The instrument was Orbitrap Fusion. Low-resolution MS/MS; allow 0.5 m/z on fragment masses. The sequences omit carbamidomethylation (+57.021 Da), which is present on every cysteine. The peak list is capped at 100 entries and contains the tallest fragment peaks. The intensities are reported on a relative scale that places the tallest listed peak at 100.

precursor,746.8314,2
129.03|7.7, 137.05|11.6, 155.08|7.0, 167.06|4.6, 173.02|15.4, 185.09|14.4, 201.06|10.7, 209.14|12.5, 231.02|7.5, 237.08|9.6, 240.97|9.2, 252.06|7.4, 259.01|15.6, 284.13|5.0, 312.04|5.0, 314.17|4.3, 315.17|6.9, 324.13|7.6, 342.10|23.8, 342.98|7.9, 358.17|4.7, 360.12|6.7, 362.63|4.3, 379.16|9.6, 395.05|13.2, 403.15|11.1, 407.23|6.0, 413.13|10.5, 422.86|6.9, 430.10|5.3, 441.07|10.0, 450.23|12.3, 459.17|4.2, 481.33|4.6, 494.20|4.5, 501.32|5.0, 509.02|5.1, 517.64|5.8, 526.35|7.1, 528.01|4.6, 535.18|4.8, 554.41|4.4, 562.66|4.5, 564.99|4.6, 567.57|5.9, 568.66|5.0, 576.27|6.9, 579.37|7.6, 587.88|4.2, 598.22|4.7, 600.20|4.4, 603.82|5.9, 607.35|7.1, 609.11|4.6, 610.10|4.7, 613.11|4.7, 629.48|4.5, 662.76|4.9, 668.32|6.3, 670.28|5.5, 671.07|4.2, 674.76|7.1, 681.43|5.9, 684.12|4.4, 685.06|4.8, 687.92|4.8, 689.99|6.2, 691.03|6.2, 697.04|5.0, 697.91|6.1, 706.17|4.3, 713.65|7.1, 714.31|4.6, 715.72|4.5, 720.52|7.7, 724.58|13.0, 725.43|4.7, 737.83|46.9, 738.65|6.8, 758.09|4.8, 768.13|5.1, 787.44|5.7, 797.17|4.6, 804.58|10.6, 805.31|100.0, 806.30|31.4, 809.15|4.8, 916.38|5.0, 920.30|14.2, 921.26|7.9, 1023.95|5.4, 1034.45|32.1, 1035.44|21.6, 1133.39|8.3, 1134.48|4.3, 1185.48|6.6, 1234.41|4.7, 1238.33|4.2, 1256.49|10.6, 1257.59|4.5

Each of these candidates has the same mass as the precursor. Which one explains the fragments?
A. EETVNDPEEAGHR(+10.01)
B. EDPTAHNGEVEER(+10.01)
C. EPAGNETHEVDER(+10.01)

The answer is EETVNDPEEAGHR(+10.01), option A.

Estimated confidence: 99%
Matched peaks: 185.09 is y1 +R(+10.01), 379.16 is y3 +GH, 450.23 is y4 +A, 579.37 is y5 +E, 805.31 is y7 +PE, 403.15 is y7++, 920.30 is y8 +D, 1034.45 is y9 +N, 1133.39 is y10 +V, 259.01 is b2 +EE, 360.12 is b3 +T, 459.17 is b4 +V, 167.06 is y1-H2O, 240.97 is b2-H2O, 342.10 is b3-H2O, 441.07 is b4-H2O, 670.28 is b6-H2O, 231.02 is a2, 737.83 is precursor-H2O++, 806.30 is y7 M+1, 921.26 is y8 M+1, 1035.44 is y9 M+1, 1134.48 is y10 M+1